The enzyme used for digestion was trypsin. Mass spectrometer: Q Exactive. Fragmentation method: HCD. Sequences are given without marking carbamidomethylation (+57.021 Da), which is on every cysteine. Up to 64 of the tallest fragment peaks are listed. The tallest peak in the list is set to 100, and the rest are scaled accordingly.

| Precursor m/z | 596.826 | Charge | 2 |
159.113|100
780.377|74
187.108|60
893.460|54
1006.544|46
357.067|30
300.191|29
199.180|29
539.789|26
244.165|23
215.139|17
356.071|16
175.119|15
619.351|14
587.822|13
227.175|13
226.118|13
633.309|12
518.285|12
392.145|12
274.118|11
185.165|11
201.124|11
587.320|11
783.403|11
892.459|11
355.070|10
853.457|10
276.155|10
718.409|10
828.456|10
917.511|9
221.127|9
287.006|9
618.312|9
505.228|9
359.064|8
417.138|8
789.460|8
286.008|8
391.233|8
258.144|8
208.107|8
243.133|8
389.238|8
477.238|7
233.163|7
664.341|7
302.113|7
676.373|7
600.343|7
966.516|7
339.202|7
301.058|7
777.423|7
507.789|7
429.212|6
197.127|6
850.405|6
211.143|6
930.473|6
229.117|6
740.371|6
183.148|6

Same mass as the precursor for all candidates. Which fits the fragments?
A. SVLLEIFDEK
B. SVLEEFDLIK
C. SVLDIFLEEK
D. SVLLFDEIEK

D, that is, SVLLFDEIEK. Matching the b and y ions to the spectrum gives 7 for A, 4 for B, 7 for C and 9 for D.

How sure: 99%
Identified fragments: 159.113 a2, 187.108 b2, 199.180 LL-CO internal, 215.139 EI-CO internal, 227.175 LL internal, 243.133 EI internal, 258.144 y2-H2O, 276.155 y2, 300.191 b3, 389.238 y3, 392.145 FDE internal, 505.228 LFDE internal, 518.285 y4, 587.822 p-H2O(2+), 633.309 y5, 780.377 y6, 893.460 y7, 1006.544 y8